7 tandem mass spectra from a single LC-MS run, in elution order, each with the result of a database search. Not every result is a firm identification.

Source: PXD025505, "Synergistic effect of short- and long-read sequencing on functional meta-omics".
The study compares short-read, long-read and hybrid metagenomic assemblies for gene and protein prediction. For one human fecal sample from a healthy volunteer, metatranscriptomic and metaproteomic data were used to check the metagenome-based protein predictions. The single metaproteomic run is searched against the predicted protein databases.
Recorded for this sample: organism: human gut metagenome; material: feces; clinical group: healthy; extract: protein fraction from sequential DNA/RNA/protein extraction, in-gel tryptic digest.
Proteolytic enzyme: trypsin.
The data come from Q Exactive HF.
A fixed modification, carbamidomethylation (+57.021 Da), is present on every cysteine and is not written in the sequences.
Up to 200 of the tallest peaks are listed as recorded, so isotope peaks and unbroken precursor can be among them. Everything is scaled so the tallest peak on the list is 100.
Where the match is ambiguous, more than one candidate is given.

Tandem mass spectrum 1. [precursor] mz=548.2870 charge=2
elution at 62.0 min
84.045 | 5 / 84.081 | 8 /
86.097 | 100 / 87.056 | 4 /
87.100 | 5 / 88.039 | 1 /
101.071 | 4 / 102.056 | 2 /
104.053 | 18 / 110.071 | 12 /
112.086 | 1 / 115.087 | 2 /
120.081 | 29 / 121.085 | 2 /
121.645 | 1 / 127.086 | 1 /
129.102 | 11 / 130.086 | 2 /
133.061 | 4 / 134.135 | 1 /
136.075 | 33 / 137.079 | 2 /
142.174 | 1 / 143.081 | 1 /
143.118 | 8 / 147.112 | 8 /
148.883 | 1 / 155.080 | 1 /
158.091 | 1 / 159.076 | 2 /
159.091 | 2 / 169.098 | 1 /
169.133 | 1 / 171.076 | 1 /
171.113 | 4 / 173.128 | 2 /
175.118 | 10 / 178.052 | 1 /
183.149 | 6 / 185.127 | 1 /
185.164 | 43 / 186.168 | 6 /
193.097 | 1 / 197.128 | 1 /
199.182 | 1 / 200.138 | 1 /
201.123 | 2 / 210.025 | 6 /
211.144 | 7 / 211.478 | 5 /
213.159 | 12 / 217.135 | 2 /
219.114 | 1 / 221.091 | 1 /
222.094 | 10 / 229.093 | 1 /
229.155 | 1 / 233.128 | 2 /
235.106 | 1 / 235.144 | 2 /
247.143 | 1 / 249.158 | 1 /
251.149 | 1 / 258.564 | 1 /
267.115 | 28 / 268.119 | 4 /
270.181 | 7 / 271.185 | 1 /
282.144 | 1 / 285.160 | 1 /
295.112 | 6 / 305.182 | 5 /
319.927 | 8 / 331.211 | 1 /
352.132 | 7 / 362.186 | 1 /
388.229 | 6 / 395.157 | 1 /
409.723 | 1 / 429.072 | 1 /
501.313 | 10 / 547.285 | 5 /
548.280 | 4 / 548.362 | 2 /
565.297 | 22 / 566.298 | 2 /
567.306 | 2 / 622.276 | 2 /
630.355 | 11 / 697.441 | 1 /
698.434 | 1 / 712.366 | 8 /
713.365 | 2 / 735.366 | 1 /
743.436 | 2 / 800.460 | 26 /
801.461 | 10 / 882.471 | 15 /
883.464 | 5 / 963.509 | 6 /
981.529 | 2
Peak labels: 84.045 -> immonium E-H2O | 86.097 -> immonium L/I | 87.100 -> immonium L/I M+1 | 102.056 -> immonium E | 104.053 -> immonium M | 112.086 -> immonium R-NH3 | 136.075 -> immonium Y | 137.079 -> immonium Y M+1 | 143.118 -> int(GL-CO) | 158.091 -> y1-NH3 | 171.113 -> int(GL) | 175.118 -> y1 | 193.097 -> int(YG-CO) | 221.091 -> int(YG) | 267.115 -> a2 | 268.119 -> a2 M+1 | 295.112 -> b2 | 331.211 -> y3 | 352.132 -> b3 | 388.229 -> y4 | 501.313 -> y5 | 630.355 -> y6 | 743.436 -> y7 | 800.460 -> y8 | 801.461 -> y8 M+1
Best match: MYGLELGGVR isolated at M+1 - 0.99
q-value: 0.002

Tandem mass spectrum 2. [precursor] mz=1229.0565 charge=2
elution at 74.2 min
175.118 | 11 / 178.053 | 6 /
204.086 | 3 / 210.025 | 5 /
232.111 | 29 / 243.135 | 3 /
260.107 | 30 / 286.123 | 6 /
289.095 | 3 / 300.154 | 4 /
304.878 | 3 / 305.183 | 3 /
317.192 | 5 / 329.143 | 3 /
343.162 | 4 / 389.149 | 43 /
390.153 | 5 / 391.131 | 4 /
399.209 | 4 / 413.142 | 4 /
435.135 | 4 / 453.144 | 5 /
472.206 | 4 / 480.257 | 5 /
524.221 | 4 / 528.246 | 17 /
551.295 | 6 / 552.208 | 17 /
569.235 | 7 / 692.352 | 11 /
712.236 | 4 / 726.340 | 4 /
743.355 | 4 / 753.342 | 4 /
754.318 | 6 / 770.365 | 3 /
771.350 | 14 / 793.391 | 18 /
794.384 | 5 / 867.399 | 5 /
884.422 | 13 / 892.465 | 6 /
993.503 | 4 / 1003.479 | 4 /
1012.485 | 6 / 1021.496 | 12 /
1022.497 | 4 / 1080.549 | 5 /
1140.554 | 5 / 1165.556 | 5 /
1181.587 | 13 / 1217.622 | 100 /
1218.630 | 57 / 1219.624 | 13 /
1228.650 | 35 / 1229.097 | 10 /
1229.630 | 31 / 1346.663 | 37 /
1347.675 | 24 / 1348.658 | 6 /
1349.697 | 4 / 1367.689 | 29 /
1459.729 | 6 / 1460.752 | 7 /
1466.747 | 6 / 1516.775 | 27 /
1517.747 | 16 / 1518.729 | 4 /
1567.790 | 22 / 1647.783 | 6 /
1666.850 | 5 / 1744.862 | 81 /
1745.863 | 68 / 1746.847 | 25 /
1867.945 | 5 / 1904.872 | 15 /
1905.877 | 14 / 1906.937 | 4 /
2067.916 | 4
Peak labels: 175.118 -> y1 | 232.111 -> a2 | 243.135 -> int(LE) | 260.107 -> b2 | 286.123 -> int(PMG) | 300.154 -> int(GLE) | 317.192 -> y3 | 343.162 -> int(EVN) | 389.149 -> b3 | 390.153 -> b3 M+1 | 453.144 -> int(EYC) | 480.257 -> y4 | 528.246 -> int(PMGLE) | 551.295 -> y5 | 552.208 -> b4 | 712.236 -> b5 | 793.391 -> y7 | 892.465 -> y8 | 1003.479 -> y9-H2O | 1021.496 -> y9 | 1022.497 -> y9 M+1 | 1217.622 -> y11 | 1218.630 -> y11 M+1 | 1219.624 -> y11 M+2 | 1346.663 -> y12 | 1347.675 -> y12 M+1 | 1459.729 -> y13 | 1516.775 -> y14 | 1647.783 -> y15 | 1744.862 -> y16 | 1745.863 -> y16 M+1 | 1904.872 -> y17 | 1905.877 -> y17 M+1 | 2067.916 -> y18
Best match: CVEYCPMGLEPVEVNQAYAAR isolated at M+1 - 0.99
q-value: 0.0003

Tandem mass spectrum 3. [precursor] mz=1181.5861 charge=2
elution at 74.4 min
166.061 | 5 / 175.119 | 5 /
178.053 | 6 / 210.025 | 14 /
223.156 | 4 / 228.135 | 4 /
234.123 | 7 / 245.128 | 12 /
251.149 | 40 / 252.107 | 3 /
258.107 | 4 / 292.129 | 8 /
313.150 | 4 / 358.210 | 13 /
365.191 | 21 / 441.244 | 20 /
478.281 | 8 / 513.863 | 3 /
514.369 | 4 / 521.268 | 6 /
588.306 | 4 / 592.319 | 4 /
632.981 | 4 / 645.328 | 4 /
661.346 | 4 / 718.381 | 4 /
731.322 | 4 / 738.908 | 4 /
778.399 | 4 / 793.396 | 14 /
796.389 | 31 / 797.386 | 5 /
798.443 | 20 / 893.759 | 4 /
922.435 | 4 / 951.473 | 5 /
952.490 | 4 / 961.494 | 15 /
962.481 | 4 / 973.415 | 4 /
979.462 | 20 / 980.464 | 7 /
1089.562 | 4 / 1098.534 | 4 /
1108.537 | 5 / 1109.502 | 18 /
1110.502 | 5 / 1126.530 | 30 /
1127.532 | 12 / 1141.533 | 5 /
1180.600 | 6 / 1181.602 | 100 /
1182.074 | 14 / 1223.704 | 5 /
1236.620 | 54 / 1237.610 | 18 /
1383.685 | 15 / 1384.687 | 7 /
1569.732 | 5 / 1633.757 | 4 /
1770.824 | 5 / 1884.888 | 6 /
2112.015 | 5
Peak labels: 223.156 -> a2 | 228.135 -> int(NL) | 245.128 -> int(FP) | 251.149 -> b2 | 252.107 -> int(HN) | 258.107 -> y2-H2O | 292.129 -> int(YQ) | 313.150 -> int(PAGS) | 358.210 -> int(PFI) | 365.191 -> b3 | 441.244 -> int(PAGSK) | 478.281 -> b4 | 592.319 -> b5 | 661.346 -> b6-H2O | 793.396 -> b7 | 796.389 -> y6 | 797.386 -> y6 M+1 | 951.473 -> a8 | 962.481 -> b17^2 | 979.462 -> b8 | 980.464 -> b8 M+1 | 1108.537 -> b9-H2O | 1109.502 -> b9-NH3 | 1110.502 -> b9-NH3 M+1 | 1126.530 -> b9 | 1127.532 -> b9 M+1 | 1236.620 -> y11 | 1383.685 -> y12 | 1384.687 -> y12 M+1 | 1770.824 -> y15 | 1884.888 -> y16 | 2112.015 -> y18
Best match: LHNLNSNWFPAGSKPFIYQE - 0.90
Error: +1.5 ppm; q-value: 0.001; Peptide ends: one end was not made by the enzyme

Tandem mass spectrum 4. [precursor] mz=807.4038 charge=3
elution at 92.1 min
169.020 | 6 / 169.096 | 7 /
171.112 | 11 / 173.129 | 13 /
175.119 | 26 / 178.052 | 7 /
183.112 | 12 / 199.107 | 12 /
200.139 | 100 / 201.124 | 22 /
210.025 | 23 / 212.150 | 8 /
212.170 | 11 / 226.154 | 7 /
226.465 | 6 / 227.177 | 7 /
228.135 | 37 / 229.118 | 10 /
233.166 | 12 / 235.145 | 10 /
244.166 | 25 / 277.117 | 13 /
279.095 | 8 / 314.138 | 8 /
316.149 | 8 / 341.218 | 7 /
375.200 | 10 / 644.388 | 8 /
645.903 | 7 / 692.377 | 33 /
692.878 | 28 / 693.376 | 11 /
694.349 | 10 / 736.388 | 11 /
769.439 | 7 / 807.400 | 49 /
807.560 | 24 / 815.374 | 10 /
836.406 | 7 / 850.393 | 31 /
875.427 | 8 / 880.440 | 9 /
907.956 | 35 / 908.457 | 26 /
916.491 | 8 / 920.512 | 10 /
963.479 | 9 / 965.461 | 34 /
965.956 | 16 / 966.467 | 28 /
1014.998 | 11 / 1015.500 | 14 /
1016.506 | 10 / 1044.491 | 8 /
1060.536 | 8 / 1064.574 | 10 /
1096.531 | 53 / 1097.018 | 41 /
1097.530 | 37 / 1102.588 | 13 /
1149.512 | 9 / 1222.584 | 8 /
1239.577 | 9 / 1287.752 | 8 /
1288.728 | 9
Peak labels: 175.119 -> y1 | 200.139 -> a2 | 228.135 -> b2 | 692.377 -> y12^2 | 692.878 -> y12^2 M+1 | 693.376 -> y12^2 M+2 | 907.956 -> y16^2 | 908.457 -> y16^2 M+1 | 965.461 -> y17^2 | 965.956 -> y17^2 M+1 | 1014.998 -> y18^2 | 1015.500 -> y18^2 M+1 | 1064.574 -> y10 | 1096.531 -> y19^2
Best match: NIYVDGMQDYRPIGAFSFLGR isolated at M+1 - 0.90
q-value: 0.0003

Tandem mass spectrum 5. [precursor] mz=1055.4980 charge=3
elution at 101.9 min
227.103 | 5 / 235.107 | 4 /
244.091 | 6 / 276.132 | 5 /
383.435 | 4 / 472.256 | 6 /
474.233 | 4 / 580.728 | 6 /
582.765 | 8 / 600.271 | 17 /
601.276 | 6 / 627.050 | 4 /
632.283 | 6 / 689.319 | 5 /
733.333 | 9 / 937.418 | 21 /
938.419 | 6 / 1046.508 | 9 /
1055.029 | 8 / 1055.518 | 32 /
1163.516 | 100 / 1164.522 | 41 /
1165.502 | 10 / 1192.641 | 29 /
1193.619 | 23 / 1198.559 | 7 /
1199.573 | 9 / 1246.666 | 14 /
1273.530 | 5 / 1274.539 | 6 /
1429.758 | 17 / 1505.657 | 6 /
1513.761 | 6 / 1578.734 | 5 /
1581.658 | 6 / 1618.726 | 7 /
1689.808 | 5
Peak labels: 227.103 -> int(PE) | 472.256 -> y4 | 600.271 -> b5 | 601.276 -> b5 M+1 | 632.283 -> y5 | 733.333 -> y6 | 937.418 -> y8 | 938.419 -> y8 M+1 | 1163.516 -> y10 | 1164.522 -> y10 M+1 | 1198.559 -> b10 | 1199.573 -> b10 M+1 | 1505.657 -> y13 | 1618.726 -> y14 | 1689.808 -> y15
Best match: YEGHIPCELVFQALDNLPEGFTCPAER isolated at M+2 - 0.90
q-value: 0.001

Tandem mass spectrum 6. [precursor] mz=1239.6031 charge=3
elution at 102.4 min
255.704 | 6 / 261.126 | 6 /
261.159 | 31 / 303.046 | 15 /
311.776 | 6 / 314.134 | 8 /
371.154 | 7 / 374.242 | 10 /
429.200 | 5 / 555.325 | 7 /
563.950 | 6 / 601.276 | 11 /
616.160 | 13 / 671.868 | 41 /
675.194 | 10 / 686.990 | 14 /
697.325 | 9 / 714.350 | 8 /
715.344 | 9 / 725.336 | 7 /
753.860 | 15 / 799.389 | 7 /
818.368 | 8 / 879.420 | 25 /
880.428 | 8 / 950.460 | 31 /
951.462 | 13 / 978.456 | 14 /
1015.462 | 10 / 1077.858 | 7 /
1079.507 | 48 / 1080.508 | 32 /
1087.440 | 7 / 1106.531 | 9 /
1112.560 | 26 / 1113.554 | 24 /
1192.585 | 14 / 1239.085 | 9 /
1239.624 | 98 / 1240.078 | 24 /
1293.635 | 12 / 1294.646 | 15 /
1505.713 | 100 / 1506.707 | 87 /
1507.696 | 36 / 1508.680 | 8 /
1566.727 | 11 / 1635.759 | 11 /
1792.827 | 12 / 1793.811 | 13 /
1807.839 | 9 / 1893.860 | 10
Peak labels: 261.159 -> b2 | 314.134 -> int(PDT) | 374.242 -> b3 | 714.350 -> int(PNNFQL) | 879.420 -> y7 | 880.428 -> y7 M+1 | 950.460 -> y8 | 951.462 -> y8 M+1 | 978.456 -> b8-NH3 | 1079.507 -> y9 | 1080.508 -> y9 M+1 | 1192.585 -> y10 | 1293.635 -> y11 | 1294.646 -> y11 M+1 | 1505.713 -> y13 | 1506.707 -> y13 M+1 | 1792.827 -> y16 | 1893.860 -> y17
Best match: FLLYTNENPNNFQLITGTEPDTIEASNFQLDR isolated at M+2 - 0.45; or FLLYTNEN[Deamidated]PNNFQLITGTEPDTIEASNFQLDR isolated at M+1 - 0.10; or FLLYTNENPN[Deamidated]NFQLITGTEPDTIEASNFQLDR isolated at M+1 - 0.10; or FLLYTNENPNN[Deamidated]FQLITGTEPDTIEASNFQLDR isolated at M+1 - 0.10
A deamidated peptide is hard to tell from a heavier isotope of the unmodified one.

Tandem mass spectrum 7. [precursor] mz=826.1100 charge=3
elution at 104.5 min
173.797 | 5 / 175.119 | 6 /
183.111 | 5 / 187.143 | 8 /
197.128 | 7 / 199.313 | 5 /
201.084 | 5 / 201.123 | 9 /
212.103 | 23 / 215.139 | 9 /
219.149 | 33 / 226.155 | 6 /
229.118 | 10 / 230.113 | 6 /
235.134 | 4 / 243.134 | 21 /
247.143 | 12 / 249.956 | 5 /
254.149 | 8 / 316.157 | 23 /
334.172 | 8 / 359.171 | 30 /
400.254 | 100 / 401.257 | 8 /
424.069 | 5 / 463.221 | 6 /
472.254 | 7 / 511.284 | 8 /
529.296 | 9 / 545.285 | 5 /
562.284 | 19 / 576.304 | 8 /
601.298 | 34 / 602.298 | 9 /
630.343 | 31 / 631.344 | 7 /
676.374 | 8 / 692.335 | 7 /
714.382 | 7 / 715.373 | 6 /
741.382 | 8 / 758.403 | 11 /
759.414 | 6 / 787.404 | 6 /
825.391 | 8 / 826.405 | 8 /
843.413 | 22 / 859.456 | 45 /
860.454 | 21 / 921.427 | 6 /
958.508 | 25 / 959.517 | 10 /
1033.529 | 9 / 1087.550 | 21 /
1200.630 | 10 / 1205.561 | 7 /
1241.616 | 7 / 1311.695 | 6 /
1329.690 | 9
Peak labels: 183.111 -> int(VT-H2O) | 201.123 -> int(VT) | 212.103 -> int(PN) | 215.139 -> int(EI-CO) | 219.149 -> a2 | 229.118 -> int(VE) | 230.113 -> int(TQ) | 243.134 -> int(EI) | 247.143 -> b2 | 254.149 -> int(PGV) | 334.172 -> b3 | 359.171 -> int(PNF) | 400.254 -> y4 | 401.257 -> y4 M+1 | 472.254 -> int(IPNF) | 511.284 -> y5-H2O | 529.296 -> y5 | 562.284 -> b5 | 601.298 -> int(PNFIE) | 602.298 -> int(PNFIE) M+1 | 630.343 -> y6 | 631.344 -> y6 M+1 | 714.382 -> int(PNFIEL) | 741.382 -> y7-NH3 | 758.403 -> y7 | 859.456 -> y8 | 860.454 -> y8 M+1 | 958.508 -> y9 | 959.517 -> y9 M+1 | 1033.529 -> b9 | 1087.550 -> y10 | 1200.630 -> y11 | 1329.690 -> y12
Best match: VFSVEIPNFIELEVTQTEPGVK isolated at M+1 - 0.99
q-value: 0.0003